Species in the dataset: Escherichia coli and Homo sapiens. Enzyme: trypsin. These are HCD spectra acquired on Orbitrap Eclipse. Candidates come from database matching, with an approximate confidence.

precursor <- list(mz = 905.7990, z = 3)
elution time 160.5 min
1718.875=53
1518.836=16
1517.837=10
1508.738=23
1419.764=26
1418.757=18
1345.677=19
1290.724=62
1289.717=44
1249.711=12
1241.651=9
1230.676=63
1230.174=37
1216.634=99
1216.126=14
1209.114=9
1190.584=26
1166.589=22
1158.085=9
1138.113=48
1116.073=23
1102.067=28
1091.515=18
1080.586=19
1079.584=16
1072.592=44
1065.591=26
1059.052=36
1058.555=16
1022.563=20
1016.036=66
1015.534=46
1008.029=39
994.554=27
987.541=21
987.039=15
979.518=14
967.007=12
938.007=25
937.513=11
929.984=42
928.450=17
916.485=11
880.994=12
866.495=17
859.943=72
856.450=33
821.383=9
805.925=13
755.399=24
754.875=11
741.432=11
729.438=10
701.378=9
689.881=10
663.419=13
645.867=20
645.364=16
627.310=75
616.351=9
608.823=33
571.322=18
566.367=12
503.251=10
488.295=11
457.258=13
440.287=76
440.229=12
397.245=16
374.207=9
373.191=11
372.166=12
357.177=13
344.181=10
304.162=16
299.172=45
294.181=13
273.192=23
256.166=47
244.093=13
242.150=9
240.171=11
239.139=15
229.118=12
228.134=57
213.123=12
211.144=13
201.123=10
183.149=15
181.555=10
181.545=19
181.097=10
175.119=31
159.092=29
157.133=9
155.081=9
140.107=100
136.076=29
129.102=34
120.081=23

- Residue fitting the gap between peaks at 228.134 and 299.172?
  Observed 71.038, residue mass 71.037, matched to alanine (A).

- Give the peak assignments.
  175.119: y1 +R; 821.383: y7; 1216.634: y11; 608.823: y11(2+); 1345.677: y12 +E; 1508.738: y13 +Y; 754.875: y13(2+); 1718.875: y15 +PI; 859.943: y15(2+); 916.485: y16(2+) +L; 967.007: y17(2+) +T; 1015.534: y18(2+) +P; 1059.052: y19(2+) +S; 1116.073: y20(2+) +N; 1209.114: y21(2+) +W; 228.134: b2 +IN; 299.172: b3 +A; 372.166: internal-NAW; 374.207: internal-PIY; 503.251: internal-PIYE; 136.076: Y immonium; 159.092: W immonium; 1016.036: y18(2+)+i

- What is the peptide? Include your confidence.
  INAWNSPTLPIYEPGLKEVVESCR
How sure: confident, 99%

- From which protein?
  UDP-glucose 6-dehydrogenase (UGDH, O60701, Homo sapiens), residues 42 to 65.

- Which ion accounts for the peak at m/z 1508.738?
  You are looking at y13 at m/z 1508.738, which corresponds to the last 13 residues (YEPGLKEVVESCR), charge 1+.

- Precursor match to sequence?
  The error is +0.5 ppm, given a calculated m/z of 905.7985.

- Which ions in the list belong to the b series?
  b2 and b3.